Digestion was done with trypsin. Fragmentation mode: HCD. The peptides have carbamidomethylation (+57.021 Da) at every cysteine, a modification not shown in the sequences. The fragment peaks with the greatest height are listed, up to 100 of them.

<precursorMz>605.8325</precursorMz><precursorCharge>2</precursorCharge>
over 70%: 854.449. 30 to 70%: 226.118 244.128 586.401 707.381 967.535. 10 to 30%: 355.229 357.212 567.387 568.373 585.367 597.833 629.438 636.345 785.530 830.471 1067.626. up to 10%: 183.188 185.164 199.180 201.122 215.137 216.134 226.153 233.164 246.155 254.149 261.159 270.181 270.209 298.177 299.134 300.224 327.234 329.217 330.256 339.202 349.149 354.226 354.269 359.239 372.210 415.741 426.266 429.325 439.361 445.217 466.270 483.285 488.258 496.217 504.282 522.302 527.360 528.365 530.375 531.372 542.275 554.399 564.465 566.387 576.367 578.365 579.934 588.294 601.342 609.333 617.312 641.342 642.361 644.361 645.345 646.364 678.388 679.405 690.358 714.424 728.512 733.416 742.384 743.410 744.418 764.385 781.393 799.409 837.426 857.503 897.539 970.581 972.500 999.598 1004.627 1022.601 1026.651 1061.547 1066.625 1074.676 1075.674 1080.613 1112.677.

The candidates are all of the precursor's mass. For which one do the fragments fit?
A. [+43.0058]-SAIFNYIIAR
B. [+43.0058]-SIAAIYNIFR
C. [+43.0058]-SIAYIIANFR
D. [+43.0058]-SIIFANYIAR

The answer is D, [+43.0058]-SIIFANYIAR.

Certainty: firm, 99%
Matched peaks: 246.16 (y2), 359.24 (y3), 522.30 (y4), 636.35 (y5), 707.38 (y6), 854.45 (y7), 967.54 (y8), 1080.61 (y9), 244.13 (b2), 357.21 (b3), 504.28 (b4), 690.36 (y6-NH3), 837.43 (y7-NH3), 226.12 (b2-H2O), 339.20 (b3-H2O), 216.13 (a2), 329.22 (a3), 233.16 (int. IF-CO), 261.16 (int. IF), 349.15 (int. ANY), 496.22 (int. FANY)